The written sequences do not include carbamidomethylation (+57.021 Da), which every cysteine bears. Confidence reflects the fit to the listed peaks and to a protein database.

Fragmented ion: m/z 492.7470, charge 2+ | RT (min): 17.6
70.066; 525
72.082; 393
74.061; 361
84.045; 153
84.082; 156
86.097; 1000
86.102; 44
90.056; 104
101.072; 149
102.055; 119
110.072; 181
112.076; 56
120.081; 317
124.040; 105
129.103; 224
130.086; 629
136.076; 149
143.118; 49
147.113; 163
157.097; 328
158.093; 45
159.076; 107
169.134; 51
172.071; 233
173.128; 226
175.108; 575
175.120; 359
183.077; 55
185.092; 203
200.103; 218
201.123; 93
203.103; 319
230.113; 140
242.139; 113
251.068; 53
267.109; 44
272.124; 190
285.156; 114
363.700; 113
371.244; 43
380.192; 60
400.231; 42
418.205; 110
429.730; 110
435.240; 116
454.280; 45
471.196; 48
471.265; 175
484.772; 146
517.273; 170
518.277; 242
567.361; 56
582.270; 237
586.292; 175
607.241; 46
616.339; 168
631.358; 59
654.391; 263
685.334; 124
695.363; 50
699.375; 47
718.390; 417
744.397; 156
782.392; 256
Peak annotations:
175.12  y1
435.24  y3
582.27  y4
695.36  y5
782.39  y6
203.10  b2
158.09  y1-17
371.24  y3-64
518.28  y4-64
631.36  y5-64
718.39  y6-64
185.09  b2-18
272.12  b3-18
74.06  a1
175.11  a2
86.10  imm(L/I)
What it could be:
1) TTSIM(ox)LM(ox)R 99%
Modifications: oxidation on M5 and oxidation on M7
Chemical formula: C39H73N11O14S2
Precursor error: +1.5 ppm
Share of listed intensity explained: 38%
Bond coverage: 5 of 7
Source protein: Cyclic nucleotide-binding domain protein (MXAN_6248, Q1CYZ6)
Position in protein: 395-402
Taxon: Myxococcus xanthus
Order not shown by the fragments: L6-M7

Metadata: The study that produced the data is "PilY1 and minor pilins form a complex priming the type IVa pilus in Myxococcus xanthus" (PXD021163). Sample species: Myxococcus xanthus DK 1622. Conditions of this sample: strain: DK1622 derivative. Protease for the digest: trypsin. Measured on Q Exactive.